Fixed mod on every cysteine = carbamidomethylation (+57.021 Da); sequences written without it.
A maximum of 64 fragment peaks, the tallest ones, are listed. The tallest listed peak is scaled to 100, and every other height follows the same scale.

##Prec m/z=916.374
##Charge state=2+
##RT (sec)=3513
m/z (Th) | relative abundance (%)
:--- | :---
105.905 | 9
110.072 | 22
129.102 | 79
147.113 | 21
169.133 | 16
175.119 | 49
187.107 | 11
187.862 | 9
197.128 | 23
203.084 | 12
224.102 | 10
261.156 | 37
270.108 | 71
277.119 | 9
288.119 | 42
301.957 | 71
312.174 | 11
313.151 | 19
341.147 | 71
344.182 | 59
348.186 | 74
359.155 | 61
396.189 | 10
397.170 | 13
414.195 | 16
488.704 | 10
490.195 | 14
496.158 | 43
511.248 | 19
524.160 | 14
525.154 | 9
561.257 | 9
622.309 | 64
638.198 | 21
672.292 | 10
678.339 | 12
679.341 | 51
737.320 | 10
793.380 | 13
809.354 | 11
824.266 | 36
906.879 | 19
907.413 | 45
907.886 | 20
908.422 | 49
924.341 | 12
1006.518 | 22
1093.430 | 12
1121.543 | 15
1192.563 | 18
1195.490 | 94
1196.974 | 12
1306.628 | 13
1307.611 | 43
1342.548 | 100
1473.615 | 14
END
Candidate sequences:
* ESAAMFGDDDNPAYSNK, almost certain
PTMs: none
Theoretical neutral mass: 1830.7367 Da
Cleavages seen: 11 of 16
Source protein: Exocyst complex component EXO84C (EXO84C, Q9SY60)
Species: Arabidopsis thaliana
Measured neutral mass: 1830.733 Da
Order not fixed by the main ion series: E1-A3, G7-D9, P12-A13
Marked peaks: y1 at 147.113 | y2 at 261.156 | y3 at 348.186 | y4 at 511.248 | y6 at 679.341 | y7 at 793.380 | y8 at 908.422 | y11 at 1195.490 | y12 at 1342.548 | y13 at 1473.615 | b3 at 288.119 | b4 at 359.155 | b5 at 490.195 | b9 at 924.341 | y1-18 at 129.102 | b3-18 at 270.108 | b4-18 at 341.147 | AM internal at 203.084

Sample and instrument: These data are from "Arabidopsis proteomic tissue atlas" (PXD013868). Sample source (organism): Arabidopsis thaliana. Cleaved with trypsin. Data were collected with HCD fragmentation on Q Exactive HF.